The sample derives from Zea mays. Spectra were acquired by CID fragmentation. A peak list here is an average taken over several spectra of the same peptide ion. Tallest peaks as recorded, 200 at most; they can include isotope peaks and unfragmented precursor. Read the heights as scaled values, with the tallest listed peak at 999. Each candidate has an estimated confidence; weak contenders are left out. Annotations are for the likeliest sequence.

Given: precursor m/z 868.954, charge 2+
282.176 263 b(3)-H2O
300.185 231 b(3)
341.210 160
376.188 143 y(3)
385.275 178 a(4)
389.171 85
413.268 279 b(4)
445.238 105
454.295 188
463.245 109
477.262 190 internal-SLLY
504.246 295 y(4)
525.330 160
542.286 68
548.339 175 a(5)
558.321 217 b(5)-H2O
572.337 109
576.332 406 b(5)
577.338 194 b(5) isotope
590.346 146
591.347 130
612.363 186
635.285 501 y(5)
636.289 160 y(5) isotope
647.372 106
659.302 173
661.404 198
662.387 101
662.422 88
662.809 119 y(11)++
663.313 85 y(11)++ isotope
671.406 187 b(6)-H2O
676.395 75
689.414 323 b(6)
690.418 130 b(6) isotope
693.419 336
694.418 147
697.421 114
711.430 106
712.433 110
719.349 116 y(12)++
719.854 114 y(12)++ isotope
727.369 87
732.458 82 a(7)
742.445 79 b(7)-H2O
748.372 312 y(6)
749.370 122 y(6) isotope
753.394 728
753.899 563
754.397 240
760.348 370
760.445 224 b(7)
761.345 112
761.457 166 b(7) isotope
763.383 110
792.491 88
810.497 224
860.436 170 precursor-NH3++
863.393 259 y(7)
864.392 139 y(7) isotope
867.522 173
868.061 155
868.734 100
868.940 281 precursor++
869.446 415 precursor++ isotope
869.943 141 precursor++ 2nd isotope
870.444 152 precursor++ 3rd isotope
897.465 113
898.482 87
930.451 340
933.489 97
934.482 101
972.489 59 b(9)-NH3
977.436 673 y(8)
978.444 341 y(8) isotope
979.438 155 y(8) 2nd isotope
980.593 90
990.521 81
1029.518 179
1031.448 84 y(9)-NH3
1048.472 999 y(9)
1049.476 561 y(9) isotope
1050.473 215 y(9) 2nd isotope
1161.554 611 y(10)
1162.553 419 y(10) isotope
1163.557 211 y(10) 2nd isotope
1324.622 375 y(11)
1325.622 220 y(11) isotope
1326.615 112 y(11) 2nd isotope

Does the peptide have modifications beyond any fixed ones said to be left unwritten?
No reportable modification.

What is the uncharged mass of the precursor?
The expression (m/z − 1.00728) × 2 evaluates to 1735.893 Da.

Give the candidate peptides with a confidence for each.
1. VSLLYLANDIMQNSR	99%